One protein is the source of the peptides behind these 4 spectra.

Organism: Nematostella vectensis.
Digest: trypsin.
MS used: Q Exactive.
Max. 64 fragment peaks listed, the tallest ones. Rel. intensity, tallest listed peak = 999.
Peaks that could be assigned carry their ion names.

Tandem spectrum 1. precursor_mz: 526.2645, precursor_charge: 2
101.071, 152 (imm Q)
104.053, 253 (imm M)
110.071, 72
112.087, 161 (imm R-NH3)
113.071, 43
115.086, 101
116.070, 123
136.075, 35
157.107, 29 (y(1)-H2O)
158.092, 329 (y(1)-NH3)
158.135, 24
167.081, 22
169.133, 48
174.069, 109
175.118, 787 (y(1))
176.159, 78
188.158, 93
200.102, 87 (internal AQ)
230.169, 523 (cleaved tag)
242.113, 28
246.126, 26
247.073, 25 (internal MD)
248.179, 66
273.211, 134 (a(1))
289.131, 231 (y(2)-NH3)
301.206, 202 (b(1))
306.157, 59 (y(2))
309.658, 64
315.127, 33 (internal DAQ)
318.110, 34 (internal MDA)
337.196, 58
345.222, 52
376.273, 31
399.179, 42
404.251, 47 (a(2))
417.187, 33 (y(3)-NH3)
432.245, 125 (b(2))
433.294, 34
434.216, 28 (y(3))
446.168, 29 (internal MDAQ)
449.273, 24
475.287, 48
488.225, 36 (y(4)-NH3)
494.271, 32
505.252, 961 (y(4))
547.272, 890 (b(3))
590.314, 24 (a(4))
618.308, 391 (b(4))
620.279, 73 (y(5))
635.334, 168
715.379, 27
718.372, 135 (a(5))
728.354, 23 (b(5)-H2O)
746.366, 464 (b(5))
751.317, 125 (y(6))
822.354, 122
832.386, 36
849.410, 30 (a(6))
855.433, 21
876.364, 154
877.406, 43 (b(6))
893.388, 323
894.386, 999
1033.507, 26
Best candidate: (tmt)-AMDAQMR
Confidence: confident, 99%

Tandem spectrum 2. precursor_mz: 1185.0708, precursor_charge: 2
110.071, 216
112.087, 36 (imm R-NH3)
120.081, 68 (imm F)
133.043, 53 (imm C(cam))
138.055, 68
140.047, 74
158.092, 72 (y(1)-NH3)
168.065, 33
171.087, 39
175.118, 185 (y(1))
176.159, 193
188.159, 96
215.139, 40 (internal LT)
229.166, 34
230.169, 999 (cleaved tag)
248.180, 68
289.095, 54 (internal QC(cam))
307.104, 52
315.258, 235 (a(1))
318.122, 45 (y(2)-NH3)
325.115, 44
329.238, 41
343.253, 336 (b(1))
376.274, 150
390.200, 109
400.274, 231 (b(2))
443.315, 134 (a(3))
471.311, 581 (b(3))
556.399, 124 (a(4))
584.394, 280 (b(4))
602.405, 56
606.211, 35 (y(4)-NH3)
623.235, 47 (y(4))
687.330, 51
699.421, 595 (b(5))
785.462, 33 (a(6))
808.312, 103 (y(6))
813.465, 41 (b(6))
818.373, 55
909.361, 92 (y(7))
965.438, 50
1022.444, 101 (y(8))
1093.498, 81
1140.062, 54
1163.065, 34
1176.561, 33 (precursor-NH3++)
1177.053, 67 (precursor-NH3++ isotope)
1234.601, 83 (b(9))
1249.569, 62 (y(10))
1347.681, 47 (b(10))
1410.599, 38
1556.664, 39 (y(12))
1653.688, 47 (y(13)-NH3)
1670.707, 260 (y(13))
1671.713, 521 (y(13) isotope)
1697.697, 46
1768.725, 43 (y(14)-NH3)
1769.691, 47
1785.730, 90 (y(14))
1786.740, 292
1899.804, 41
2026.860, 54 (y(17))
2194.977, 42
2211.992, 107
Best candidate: (tmt)-IGAIDNFC(cam)NILTGQC(cam)QC(cam)R
Confidence: confident, 99%

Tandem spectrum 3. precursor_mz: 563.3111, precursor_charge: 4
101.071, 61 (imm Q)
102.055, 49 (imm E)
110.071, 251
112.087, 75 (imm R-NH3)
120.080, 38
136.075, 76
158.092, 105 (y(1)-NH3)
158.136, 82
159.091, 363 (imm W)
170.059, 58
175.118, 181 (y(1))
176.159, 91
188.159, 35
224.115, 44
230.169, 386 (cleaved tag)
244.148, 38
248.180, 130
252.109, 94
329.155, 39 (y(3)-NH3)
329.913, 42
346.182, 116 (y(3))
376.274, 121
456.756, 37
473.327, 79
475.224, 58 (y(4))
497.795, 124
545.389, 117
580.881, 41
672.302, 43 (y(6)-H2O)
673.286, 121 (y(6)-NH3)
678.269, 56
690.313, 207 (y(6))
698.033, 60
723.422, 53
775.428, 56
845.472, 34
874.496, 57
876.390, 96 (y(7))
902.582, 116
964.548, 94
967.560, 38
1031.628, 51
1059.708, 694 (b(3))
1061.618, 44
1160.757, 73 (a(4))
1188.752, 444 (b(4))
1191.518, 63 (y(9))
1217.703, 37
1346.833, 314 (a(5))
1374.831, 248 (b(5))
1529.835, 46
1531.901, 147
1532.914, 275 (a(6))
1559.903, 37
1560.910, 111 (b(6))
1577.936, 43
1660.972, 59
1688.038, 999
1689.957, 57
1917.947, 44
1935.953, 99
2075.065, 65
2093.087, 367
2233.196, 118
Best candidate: (tmt)-K(tmt)K(tmt)DEWWQSENGR
Confidence: confident, 99%

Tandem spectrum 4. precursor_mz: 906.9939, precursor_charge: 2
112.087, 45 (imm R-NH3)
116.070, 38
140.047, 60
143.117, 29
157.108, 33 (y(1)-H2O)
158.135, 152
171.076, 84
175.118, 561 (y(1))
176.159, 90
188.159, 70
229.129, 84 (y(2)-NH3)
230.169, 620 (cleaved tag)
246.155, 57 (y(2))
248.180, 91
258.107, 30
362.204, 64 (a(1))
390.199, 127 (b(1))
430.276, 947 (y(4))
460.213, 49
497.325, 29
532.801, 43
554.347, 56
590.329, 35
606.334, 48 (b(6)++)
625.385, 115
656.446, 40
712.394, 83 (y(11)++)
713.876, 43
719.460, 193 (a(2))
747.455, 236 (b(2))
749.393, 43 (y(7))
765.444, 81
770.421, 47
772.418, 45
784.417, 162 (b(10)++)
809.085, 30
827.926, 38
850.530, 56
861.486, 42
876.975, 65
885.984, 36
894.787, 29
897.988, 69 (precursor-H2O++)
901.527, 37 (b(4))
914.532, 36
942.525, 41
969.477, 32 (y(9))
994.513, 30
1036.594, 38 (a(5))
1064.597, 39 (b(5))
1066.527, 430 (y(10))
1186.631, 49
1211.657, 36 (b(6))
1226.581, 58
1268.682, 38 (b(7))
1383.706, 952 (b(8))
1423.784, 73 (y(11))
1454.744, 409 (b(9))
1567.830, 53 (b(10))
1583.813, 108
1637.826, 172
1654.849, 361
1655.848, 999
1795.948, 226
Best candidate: (tmt)-C(cam)K(tmt)PGYFGDAIAR
Confidence: confident, 99%

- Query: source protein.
  Laminin subunit beta-1 (NEMVEDRAFT_v1g187372, A7S9X8).